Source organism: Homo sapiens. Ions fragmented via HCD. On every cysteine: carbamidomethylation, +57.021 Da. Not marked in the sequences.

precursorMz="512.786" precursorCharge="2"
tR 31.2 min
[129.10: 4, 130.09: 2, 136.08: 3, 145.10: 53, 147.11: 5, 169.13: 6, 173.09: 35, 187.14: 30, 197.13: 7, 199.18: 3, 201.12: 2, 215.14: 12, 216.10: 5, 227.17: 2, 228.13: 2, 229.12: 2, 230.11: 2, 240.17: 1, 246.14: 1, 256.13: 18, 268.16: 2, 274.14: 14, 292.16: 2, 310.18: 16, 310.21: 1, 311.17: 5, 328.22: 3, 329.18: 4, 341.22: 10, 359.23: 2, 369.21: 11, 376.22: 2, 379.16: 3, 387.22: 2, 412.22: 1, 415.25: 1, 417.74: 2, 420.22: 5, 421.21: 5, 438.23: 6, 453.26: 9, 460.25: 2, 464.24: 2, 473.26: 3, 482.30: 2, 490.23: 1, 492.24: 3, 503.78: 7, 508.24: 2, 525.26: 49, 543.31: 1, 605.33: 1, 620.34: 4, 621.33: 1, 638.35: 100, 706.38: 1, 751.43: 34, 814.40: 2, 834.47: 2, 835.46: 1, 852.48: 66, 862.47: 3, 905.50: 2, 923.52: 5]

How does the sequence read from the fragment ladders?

With m/z 512.786 and charge 2+, the precursor has a neutral mass of 1023.557 Da.

y-ion series, C-terminus onward, starting at 19.018 (water plus a proton):
y1 147.11: +128.09 = K
y2 310.18: +163.07 = Y
y3 438.23: +128.05 = Q
y4 525.26: +87.03 = S
y5 638.35: +113.09 = L/I
y6 751.43: +113.08 = L/I
y7 852.48: +101.05 = T
y8 923.52: +71.04 = A
Between the last y ion and the whole peptide (MH+): 101.04 = T

b series, N-terminal residue first, counted from a proton (1.007):
b2 173.09: +172.08 = possibly A + T
b3 274.14: +101.05 = T
b4 387.22: +113.08 = L/I

Sequence matched: TATIISQYK (theoretical mass 1023.560 Da). Telling L from I takes more than these masses.

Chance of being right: 0.99
Explained peaks: 638.35 y5, 852.48 y7, 145.10 a2, 525.26 y4, 173.09 b2, 751.43 y6, 187.14 internal-TI-CO, 256.13 b3-H2O, 310.18 y2, 274.14 b3, 215.14 internal-TI, 369.21 b4-H2O, 453.26 y8-H2O^2, 503.78 precursor-H2O^2, 197.13 internal-TI-H2O, 438.23 y3, 421.21 y3-NH3, 147.11 y1, 923.52 y8, 311.17 internal-ISQ-H2O, 216.10 internal-SQ, 420.22 y3-H2O, 129.10 y1-H2O, 329.18 internal-ISQ, 620.34 y5-H2O, 136.08 imm. Y, 328.22 internal-TII, 379.16 internal-SQY, 492.24 internal-ISQY, 199.18 internal-II-CO, 387.22 b4, 130.09 y1-NH3, 417.74 y7-H2O^2, 292.16 y2-H2O, 227.17 internal-II, 834.47 y7-H2O, 359.23 a4, 905.50 y8-H2O, 201.12 internal-IS, 508.24 y4-NH3, 376.22 y6^2, 415.25 internal-TIIS, 621.33 y5-NH3, 835.46 y7-NH3, 246.14 a3, 310.21 internal-TII-H2O